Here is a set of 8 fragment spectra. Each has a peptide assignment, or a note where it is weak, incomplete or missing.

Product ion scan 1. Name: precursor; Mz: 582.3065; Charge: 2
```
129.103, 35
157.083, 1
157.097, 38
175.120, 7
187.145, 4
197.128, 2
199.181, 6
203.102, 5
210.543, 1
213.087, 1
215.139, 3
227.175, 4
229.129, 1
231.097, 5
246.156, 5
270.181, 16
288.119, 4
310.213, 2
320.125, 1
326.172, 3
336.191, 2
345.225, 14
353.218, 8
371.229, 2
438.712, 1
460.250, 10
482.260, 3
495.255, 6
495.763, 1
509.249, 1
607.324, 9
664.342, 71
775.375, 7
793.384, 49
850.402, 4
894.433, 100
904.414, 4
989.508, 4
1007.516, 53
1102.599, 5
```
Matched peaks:
a1: 129.103
b1: 157.097
y1: 175.120
internal LT-CO: 187.145
internal LT-H2O: 197.128
internal TE-CO: 203.102
internal TE-H2O: 213.087
internal LT: 215.139
y2-NH3: 229.129
internal TE: 231.097
y2: 246.156
b2: 270.181
internal TEG: 288.119
internal GFD: 320.125
y3: 345.225
b3-H2O: 353.218
b3: 371.229
y8-H2O(2+): 438.712
y4: 460.250
b4-H2O: 482.260
y9-H2O(2+): 495.255
y5: 607.324
y6: 664.342
y7-H2O: 775.375
y7: 793.384
y8: 894.433
y9: 1007.516
Candidates:
1. (carb)-ILTEGFDVAR, 0.90

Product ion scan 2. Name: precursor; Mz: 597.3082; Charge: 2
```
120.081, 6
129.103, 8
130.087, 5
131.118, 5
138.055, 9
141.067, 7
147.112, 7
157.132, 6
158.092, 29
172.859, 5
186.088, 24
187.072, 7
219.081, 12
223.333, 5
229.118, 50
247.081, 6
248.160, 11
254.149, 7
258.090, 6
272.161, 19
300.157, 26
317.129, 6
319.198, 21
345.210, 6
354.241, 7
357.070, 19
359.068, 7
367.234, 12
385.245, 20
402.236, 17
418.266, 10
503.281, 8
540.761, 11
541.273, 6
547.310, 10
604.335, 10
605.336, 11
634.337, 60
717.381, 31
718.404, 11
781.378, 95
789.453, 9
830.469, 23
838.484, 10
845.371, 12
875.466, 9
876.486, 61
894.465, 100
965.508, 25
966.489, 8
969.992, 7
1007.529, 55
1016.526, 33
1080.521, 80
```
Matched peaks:
y1-H2O: 129.103
y1-NH3: 130.087
y1: 147.112
internal N(deam)A: 187.072
b2: 229.118
y2: 248.160
a3: 272.161
b3: 300.157
y3: 319.198
y4: 418.266
y10(2+): 540.761
y5: 547.310
y6: 634.337
y7-CH4SO: 717.381
y7: 781.378
y8: 894.465
y9: 965.508
y10-CH4SO: 1016.526
y10: 1080.521
Candidates:
1. LN(deam)ALM(ox)SEVATK, 0.99

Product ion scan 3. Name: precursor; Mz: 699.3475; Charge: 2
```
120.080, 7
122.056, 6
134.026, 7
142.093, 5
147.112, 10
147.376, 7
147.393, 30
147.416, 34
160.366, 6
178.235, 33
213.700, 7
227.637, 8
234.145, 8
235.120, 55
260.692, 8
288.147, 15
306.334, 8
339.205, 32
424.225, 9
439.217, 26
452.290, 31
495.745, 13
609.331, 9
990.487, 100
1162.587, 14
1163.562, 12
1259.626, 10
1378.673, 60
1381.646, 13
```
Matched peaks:
Imm-F: 120.080
y1: 147.112
y2: 234.145
b2: 235.120
b3-H2O: 288.147
y9(2+): 495.745
y9: 990.487
y11: 1162.587
b11: 1163.562
y12: 1259.626
Candidates:
1. HPATPPQFSEASK at M+1, 0.85

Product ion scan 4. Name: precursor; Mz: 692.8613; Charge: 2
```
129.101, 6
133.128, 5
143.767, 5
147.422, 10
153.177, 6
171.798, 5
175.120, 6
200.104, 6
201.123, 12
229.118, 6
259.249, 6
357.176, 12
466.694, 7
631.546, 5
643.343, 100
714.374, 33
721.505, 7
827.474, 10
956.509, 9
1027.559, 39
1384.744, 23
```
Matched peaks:
y1: 175.120
internal QA: 200.104
a2: 201.123
b2: 229.118
b3: 357.176
y5: 643.343
y6: 714.374
y7: 827.474
y8: 956.509
y9: 1027.559
Candidates:
1. DLQAELAPPHHR at M+1, 0.99

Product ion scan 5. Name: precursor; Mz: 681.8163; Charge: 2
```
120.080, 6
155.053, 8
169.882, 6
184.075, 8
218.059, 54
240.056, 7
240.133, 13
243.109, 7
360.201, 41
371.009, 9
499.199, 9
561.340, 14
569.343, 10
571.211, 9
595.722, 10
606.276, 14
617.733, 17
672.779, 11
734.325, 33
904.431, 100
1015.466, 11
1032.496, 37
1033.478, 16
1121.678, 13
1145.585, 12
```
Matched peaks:
b2: 218.059
y3: 360.201
b5-NH3: 499.199
y5: 606.276
y6: 734.325
y8: 904.431
y9-NH3: 1015.466
y9: 1032.496
y10: 1145.585
Candidates:
1. GC(cam)LQGLQMN(deam)GQR, 0.99

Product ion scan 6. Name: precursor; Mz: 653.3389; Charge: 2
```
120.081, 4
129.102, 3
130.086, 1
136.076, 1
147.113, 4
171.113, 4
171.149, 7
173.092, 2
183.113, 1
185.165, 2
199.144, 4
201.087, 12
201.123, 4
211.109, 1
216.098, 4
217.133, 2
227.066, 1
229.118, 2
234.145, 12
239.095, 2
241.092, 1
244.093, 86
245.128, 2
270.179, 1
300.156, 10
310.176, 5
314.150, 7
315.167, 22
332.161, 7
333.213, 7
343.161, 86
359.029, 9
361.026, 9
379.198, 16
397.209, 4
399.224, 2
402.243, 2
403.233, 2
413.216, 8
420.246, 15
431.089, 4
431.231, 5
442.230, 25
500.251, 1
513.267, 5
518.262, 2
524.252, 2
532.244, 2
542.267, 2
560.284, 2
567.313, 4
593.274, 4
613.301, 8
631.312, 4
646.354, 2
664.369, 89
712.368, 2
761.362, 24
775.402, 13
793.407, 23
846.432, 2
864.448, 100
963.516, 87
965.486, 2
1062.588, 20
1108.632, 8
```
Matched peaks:
Imm-F: 120.081
y1-H2O: 129.102
y1-NH3: 130.086
y1: 147.113
internal VA: 171.113
internal VV-CO: 171.149
internal AE-CO: 173.092
internal VV: 199.144
internal AE: 201.087
internal EV-CO: 201.123
internal EV-H2O: 211.109
a2: 216.098
internal PF-CO: 217.133
internal EV: 229.118
y2: 234.145
b2: 244.093
internal PF: 245.128
internal VAE: 300.156
internal PFS-H2O: 314.150
a3: 315.167
internal PFS: 332.161
y3: 333.213
b3: 343.161
y7(2+): 397.209
internal EVVA: 399.224
y4: 420.246
internal PFSV: 431.231
b4: 442.230
b5: 513.267
internal PFSVS: 518.262
y5: 567.313
y6-H2O: 646.354
y6: 664.369
y7-H2O: 775.402
y7: 793.407
y8-H2O: 846.432
y8: 864.448
y9: 963.516
y10: 1062.588
Candidates:
1. (carb)-AEVVAEPFSVSK, 0.85

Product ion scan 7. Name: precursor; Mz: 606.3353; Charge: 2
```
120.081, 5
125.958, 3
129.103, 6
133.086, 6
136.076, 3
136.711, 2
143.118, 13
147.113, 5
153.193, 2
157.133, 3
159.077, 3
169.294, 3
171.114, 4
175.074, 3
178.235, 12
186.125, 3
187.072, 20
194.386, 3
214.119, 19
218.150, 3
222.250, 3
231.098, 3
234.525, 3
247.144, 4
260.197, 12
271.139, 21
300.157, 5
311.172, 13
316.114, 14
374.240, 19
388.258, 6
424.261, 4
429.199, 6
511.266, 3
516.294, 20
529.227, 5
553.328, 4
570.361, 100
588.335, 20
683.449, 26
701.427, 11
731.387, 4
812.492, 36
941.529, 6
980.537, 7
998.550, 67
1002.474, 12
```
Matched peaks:
y1-H2O: 129.103
internal IG-CO: 143.118
y1: 147.113
internal GE-CO: 159.077
internal IG: 171.114
a2: 186.125
internal GE: 187.072
b2: 214.119
y2: 260.197
b3: 271.139
internal IGE: 300.157
internal PVN: 311.172
internal GEE: 316.114
y3: 374.240
internal IGEE: 429.199
b5: 529.227
y5-NH3: 553.328
y5: 570.361
y6: 683.449
y7: 812.492
y8: 941.529
y9-H2O: 980.537
y9: 998.550
Candidates:
1. (carb)-GIGEELPVNLK, 0.80

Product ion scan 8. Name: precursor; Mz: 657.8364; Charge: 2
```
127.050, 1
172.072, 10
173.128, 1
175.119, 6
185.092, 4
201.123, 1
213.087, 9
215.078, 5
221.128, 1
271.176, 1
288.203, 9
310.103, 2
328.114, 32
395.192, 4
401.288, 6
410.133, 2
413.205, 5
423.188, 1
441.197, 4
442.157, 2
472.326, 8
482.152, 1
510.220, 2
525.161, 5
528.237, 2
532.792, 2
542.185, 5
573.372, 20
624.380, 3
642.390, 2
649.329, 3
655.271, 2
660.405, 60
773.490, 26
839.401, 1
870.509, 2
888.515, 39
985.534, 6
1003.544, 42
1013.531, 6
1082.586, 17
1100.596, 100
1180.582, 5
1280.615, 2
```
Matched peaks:
internal LS-CO: 173.128
y1: 175.119
internal PD-CO: 185.092
internal LS: 201.123
internal PD: 213.087
b2: 215.078
y2-NH3: 271.176
y2: 288.203
internal PDD: 328.114
y3: 401.288
b4-NH3: 410.133
internal PDDL: 441.197
internal NPDD: 442.157
y4: 472.326
b5-NH3: 525.161
b5: 542.185
y5: 573.372
y6-H2O: 642.390
p-NH3(2+): 649.329
b6: 655.271
y6: 660.405
y7: 773.490
y8-H2O: 870.509
y8: 888.515
y9-H2O: 985.534
y9: 1003.544
y10-H2O: 1082.586
y10: 1100.596
Candidates:
1. (carb)-GNPDDLSTAILR, 0.80

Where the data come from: The study's record names Spodoptera frugiperda and Trichoplusia ni. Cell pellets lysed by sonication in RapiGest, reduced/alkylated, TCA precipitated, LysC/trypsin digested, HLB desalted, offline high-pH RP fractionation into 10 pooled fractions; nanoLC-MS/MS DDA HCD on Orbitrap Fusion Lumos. The digestion used trypsin. The peak lists were processed by MaxQuant, which moves fragments of known charge to their 1+ m/z.